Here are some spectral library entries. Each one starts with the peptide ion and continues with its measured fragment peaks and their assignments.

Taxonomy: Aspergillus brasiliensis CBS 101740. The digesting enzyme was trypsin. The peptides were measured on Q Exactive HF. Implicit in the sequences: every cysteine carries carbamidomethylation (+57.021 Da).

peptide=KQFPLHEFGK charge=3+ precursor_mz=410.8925
888.400 | 5
828.433 | 10
827.439 | 27 <y7>
730.384 | 11 <y6>
681.338 | 5 <internal-PLHEFG>
624.320 | 8
617.308 | 25 <y5>
614.362 | 8 <b5>
597.336 | 11 <b5-NH3>
569.340 | 5
543.277 | 8 <y9-NH3^2+>
495.264 | 5
489.208 | 5
488.258 | 7
481.103 | 4
480.242 | 13 <y4>
477.244 | 9 <internal-PLHE>
462.232 | 14 <y4-H2O>
432.222 | 9 <b7-NH3^2+>
414.223 | 26 <y7^2+>
408.187 | 7
405.221 | 12
404.228 | 9 <b3>
387.202 | 11 <b3-NH3>
380.188 | 4
376.215 | 6 <b6^2+>
367.699 | 6 <b6-NH3^2+>
351.201 | 24 <y3>
348.203 | 6 <internal-PLH>
335.887 | 14
317.881 | 7
309.155 | 12 <y5^2+>
276.132 | 5 <internal-QF>
267.108 | 23 <internal-HE>
259.107 | 7
248.139 | 19 <internal-QF-CO>
240.134 | 15 <b2-NH3>
239.152 | 5 <b2-H2O>
231.113 | 31
230.128 | 9
223.107 | 5
217.134 | 6
212.138 | 5
205.097 | 5 <internal-FG>
204.134 | 25 <y2>
186.123 | 9 <y2-H2O>
183.148 | 10
175.119 | 6
173.128 | 6
147.112 | 16 <y1>
136.075 | 6
130.086 | 19 <y1-NH3>
129.102 | 100 <y1-H2O>
120.081 | 34 <b2-H2O^2+>
110.072 | 87 <immonium H>
101.071 | 11 <immonium Q>
How sure: 99%